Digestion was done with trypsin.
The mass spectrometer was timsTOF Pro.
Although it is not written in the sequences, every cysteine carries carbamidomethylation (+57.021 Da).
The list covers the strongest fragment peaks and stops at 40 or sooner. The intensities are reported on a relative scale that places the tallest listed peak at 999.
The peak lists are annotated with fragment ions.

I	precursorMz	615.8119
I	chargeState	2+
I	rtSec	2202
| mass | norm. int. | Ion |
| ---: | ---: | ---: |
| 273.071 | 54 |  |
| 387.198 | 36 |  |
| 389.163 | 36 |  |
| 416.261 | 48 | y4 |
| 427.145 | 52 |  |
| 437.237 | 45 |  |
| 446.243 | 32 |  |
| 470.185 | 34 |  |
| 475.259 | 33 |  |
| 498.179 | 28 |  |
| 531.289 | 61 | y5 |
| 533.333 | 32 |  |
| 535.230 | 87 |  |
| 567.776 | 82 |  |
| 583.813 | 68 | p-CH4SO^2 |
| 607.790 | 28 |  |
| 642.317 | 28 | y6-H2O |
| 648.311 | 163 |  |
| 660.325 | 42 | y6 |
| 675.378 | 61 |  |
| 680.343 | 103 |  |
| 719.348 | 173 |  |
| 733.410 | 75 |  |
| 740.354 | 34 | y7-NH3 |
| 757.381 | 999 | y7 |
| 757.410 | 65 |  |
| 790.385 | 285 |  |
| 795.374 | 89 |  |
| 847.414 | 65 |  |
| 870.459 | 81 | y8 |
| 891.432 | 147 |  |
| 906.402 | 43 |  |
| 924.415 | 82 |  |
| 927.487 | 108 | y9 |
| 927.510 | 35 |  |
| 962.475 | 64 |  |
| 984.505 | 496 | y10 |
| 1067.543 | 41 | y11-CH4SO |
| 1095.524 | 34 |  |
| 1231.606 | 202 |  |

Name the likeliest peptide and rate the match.
VM[+15.9949]GGLPEDGLAR
Est. probability: 99%
Competing matches: none found

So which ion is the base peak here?
Ion y7 is the peak at m/z 757.381: the last 7 residues (PEDGLAR), charge 1+.

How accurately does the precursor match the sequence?
The calculated m/z comes out at 615.8110, for an error of +1.5 ppm.

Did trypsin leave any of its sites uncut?
The peptide contains none.